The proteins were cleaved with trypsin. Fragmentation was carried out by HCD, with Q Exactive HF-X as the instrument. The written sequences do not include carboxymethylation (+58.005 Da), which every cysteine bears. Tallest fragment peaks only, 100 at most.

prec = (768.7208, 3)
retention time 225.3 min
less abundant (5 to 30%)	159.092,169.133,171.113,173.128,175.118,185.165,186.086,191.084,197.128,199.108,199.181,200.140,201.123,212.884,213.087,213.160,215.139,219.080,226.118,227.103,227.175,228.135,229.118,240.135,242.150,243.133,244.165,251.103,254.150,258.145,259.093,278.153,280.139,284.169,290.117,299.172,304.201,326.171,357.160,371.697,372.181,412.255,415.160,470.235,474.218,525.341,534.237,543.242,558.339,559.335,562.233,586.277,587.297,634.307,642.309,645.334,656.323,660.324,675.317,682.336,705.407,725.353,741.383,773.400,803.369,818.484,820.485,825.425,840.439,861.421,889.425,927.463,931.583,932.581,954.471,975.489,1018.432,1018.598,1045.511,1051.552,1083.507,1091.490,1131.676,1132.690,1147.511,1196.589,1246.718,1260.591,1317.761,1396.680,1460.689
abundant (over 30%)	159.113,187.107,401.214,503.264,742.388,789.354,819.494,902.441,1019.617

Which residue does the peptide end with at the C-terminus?
Arginine (R).

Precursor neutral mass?
In daltons, 2303.141, from (m/z − 1.00728) × 3.

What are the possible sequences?
SVASTDVLATVLEEM(ox)PPFPER (99%)

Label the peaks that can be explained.
- y(1), 175.12
- y(3), 401.21
- y(5), 645.33
- y(6), 742.39
- y(6)^2, 371.70
- y(7), 889.43
- y(9), 1147.51
- y(10), 1260.59
- y(12), 1460.69
- b(2), 187.11
- b(3), 258.15
- b(7), 660.32
- b(8), 773.40
- y(6)-NH3, 725.35
- y(7)-CH4SO, 825.43
- y(8)-CH4SO, 954.47
- y(9)-CH4SO, 1083.51
- y(10)-CH4SO, 1196.59
- b(3)-H2O, 240.14
- b(6)-H2O, 543.24
- b(7)-H2O, 642.31
- b(10)-H2O, 927.46
- a(2), 159.11

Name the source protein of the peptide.
AP-2 complex subunit alpha-1 (Ap2a1, P17426, Mus musculus), residues 588 to 608; it is shared, with other genes numbering 1.

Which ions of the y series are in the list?
y1, y3, y5, y6, y7, y9, y10 and y12.